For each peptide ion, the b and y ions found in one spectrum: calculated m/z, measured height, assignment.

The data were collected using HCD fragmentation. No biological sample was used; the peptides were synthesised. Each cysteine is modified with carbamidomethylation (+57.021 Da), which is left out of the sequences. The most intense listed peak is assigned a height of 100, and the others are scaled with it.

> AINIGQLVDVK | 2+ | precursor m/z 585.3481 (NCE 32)
147.113 12 y1
185.128 48 b2
246.181 28 y2
299.171 100 b3
351.213 1 y6^2
361.208 24 y3
412.255 7 b4
436.266 2 y8^2
460.277 14 y4
469.277 1 b5
493.287 1 y9^2
549.830 1 y10^2
573.361 12 y5
597.336 1 b6
701.419 7 y6
710.420 1 b7
758.441 89 y7
809.488 1 b8
871.525 18 y8
924.515 1 b9
985.568 36 y9
1098.652 1 y10

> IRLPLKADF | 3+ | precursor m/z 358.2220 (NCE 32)
135.600 2 b2^2
166.086 27 y1
192.142 5 b3^2
240.668 3 b4^2
270.192 80 b2
281.113 8 y2
345.695 5 y6^2
361.258 2 b6^2
383.277 100 b3
396.776 13 b7^2
454.290 21 b8^2
480.245 37 y4
480.329 5 b4
593.329 11 y5
593.413 31 b5
690.382 5 y6
721.508 4 b6

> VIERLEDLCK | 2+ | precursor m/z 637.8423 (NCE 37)
147.113 17 y1
213.160 6 b2
307.143 30 y2
342.202 1 b3
420.228 9 y3
428.232 2 b7^2
467.245 1 y7^2
484.774 1 b8^2
498.303 6 b4
531.766 1 y8^2
535.254 3 y4
564.790 1 b9^2
588.308 2 y9^2
611.388 2 b5
664.297 1 y5
740.430 8 b6
777.381 1 y6
855.457 100 b7
933.482 1 y7
968.541 19 b8
1062.525 5 y8
1128.572 5 b9
1175.609 2 y9

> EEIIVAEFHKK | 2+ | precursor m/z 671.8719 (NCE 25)
147.113 15 y1
259.092 98 b2
275.208 17 y2
372.177 100 b3
380.211 1 y6^2
412.267 13 y3
429.745 8 y7^2
485.261 39 b4
486.287 21 y8^2
542.829 68 y9^2
559.335 21 y4
584.329 14 b5
598.819 2 b10^2
607.351 11 y10^2
655.366 6 b6
688.378 27 y5
759.415 89 y6
784.409 3 b7
858.483 94 y7
931.477 1 b8
971.567 55 y8
1068.536 4 b9
1084.651 16 y9
1196.631 7 b10
1213.694 1 y10